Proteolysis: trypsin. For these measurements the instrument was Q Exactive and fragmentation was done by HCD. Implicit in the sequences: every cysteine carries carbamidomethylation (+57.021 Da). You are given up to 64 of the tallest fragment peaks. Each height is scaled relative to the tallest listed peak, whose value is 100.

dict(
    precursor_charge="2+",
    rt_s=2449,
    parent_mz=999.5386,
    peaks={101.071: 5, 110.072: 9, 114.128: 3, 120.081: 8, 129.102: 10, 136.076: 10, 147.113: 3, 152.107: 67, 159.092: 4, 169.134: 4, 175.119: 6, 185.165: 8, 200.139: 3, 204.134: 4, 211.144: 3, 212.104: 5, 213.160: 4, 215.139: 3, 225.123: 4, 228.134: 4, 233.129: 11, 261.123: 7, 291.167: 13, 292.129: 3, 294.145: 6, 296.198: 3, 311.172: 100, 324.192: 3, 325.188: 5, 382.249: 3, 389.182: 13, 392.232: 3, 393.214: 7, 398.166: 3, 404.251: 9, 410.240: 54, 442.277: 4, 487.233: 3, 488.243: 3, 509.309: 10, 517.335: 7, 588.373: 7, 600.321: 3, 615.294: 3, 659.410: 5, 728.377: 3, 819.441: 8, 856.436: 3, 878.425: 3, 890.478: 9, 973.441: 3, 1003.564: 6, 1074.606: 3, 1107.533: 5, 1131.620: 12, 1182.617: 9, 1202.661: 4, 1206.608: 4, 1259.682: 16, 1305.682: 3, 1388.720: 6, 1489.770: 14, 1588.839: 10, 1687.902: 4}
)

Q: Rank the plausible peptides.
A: NK[Crotonyl]VVTEGAGALACAALLSGK - 0.99

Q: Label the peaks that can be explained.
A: y1-H2O = 129.102, y1 = 147.113, y2 = 204.134, y3 = 291.167, b2-NH3 = 294.145, int K[Crotonyl]V = 296.198, b2 = 311.172, a3 = 382.249, b3-H2O = 392.232, b3-NH3 = 393.214, y4 = 404.251, b3 = 410.240, b4 = 509.309, y5 = 517.335, y6 = 588.373, y7 = 659.410, y8 = 819.441, y9 = 890.478, y10 = 1003.564, y11 = 1074.606, y12 = 1131.620, y13 = 1202.661, y14 = 1259.682, y15 = 1388.720, y16 = 1489.770, y17 = 1588.839, y18 = 1687.902